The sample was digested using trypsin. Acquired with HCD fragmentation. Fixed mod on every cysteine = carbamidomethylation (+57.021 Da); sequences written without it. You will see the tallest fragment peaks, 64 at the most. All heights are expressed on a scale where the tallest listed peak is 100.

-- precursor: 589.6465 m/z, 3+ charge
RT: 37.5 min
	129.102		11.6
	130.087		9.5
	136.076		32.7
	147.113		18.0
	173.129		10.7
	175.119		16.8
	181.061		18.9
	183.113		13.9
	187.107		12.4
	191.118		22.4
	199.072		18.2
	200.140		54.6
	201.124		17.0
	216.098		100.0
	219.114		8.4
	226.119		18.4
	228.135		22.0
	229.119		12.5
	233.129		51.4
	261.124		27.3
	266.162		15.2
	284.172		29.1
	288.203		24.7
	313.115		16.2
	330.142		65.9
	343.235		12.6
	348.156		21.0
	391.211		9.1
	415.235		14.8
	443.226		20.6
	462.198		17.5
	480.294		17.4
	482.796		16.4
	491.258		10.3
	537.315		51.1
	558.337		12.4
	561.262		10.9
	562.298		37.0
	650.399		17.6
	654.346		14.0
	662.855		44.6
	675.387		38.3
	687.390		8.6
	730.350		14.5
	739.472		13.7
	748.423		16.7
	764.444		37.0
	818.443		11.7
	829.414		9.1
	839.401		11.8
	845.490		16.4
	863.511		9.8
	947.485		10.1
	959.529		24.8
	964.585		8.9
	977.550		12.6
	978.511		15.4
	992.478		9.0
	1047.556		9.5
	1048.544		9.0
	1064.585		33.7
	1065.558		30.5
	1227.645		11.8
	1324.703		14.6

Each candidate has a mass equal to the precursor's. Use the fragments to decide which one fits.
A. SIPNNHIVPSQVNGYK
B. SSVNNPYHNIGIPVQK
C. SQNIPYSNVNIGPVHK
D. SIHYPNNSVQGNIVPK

Option C. Ion types: b and y; matched: 2 for A, 1 for B, 15 for C and 3 for D.

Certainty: 99%
Peak labels:
147.113 y_1+
284.172 y_2+
480.294 y_4+
537.315 y_5+
650.399 y_6+
764.444 y_7+
863.511 y_8+
977.550 y_9+
1064.585 y_10+
1227.645 y_11+
1324.703 y_12+
662.855 y_12++
216.098 b_2+
330.142 b_3+
443.226 b_4+
129.102 y_1-H2O+
130.087 y_1-NH3+
266.162 y_2-H2O+
1047.556 y_10-NH3+
654.346 y_12-NH3++
199.072 b_2-NH3+
313.115 b_3-NH3+
200.140 int. NI-CO
228.135 int. NI
233.129 int. PY-CO
261.124 int. PY
348.156 int. PYS
391.211 int. GPVH
462.198 int. PYSN
136.076 imm. Y